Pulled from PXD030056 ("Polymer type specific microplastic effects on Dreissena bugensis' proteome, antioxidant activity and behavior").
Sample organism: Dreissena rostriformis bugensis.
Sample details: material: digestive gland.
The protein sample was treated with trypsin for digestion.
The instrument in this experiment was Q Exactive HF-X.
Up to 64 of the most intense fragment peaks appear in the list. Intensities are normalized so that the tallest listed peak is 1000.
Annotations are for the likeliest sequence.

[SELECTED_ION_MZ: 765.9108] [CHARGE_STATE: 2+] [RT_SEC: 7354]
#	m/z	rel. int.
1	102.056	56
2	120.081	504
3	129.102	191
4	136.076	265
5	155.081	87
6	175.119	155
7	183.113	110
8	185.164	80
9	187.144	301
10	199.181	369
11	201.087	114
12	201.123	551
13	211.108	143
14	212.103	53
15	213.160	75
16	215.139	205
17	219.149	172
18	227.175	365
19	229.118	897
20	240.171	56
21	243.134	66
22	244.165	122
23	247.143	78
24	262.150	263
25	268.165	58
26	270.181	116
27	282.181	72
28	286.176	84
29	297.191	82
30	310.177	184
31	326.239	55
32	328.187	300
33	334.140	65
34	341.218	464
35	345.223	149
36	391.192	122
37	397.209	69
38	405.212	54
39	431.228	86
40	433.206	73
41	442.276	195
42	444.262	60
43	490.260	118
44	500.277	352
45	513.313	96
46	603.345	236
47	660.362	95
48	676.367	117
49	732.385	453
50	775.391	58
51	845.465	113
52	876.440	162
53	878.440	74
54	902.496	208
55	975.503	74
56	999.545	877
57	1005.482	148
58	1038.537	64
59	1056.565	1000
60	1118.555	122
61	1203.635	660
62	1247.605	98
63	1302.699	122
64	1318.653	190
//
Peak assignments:
- 102.056: a1
- 120.081: imm. F
- 155.081: GP internal
- 175.119: y1
- 185.164: LV-CO internal
- 201.123: a2
- 211.108: b2-H2O
- 212.103: GPG internal
- 213.160: LV internal
- 215.139: IE-CO internal
- 219.149: VF-CO internal
- 229.118: b2
- 243.134: IE internal
- 247.143: VF internal
- 262.150: y2
- 268.165: PGI internal
- 310.177: b3-H2O
- 328.187: b3
- 391.192: y3
- 397.209: PGIE internal
- 490.260: y4
- 500.277: y9(2+)
- 603.345: y5
- 732.385: y6
- 845.465: y7
- 902.496: y8
- 999.545: y9
- 1056.565: y10
- 1203.635: y11
- 1302.699: y12
Peptide call: EVVFGPGIELVESR [high, 99%]
Formula: C69H111N17O22
Theoretical neutral mass: 1529.8090 Da
Mass error: -1.2 ppm
Explained intensity: 63%
Backbone bonds with an ion: 12 of 13
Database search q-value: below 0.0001
Observed mass: 1529.807 Da
Stretches of unproven order: E1-V2
Probable co-eluting peptide: SGDAC[Carbamidomethyl]MADLVPSKPM[Oxidation]C[Carbamidomethyl]VEAFSDYAPLGR [z=4] - y3 345.223, y4 442.276, y5 513.313, y8 878.440